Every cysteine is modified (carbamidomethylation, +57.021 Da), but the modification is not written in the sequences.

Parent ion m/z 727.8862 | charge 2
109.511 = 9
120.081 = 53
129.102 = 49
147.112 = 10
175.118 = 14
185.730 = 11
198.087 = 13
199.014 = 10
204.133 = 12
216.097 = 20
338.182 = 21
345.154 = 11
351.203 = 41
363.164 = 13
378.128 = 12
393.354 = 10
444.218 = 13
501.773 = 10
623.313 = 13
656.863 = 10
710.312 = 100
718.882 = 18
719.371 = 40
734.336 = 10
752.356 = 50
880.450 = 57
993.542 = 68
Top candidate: QSFVLKEGVEYR (prob. 0.99)
PTMs: none; Formula: C66H103N17O20; Monoisotopic mass: 1453.7565 Da; Mass error: +0.9 ppm; Backbone bonds with an ion: 8 of 11; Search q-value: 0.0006; Protein: Rho GDP-dissociation inhibitor 1 (ARHGDIA, P52565); Residues: 100-111; Taxon: Homo sapiens; Observed mass: 1453.758 Da; Residues whose order the peaks leave open: Q1-S2, G8-E10
Peak labels: 993.54: y8 | 880.45: y7 | 120.08: imm F | 752.36: y6 | 719.37: p-NH3²⁺ | 338.18: y2 | 216.10: b2 | 718.88: p-H2O²⁺ | 175.12: y1 | 623.31: y5 | 198.09: b2-H2O | 363.16: b3 | 345.15: b3-H2O

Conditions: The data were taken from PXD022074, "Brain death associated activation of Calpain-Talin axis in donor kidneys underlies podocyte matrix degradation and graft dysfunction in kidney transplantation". The origin of the sample is Homo sapiens. Experimental condition: run type: fraction series; material: kidney cortex biopsy, pooled; fraction: gel slice 18. The protease here was trypsin. The peptides were measured on Q Exactive HF.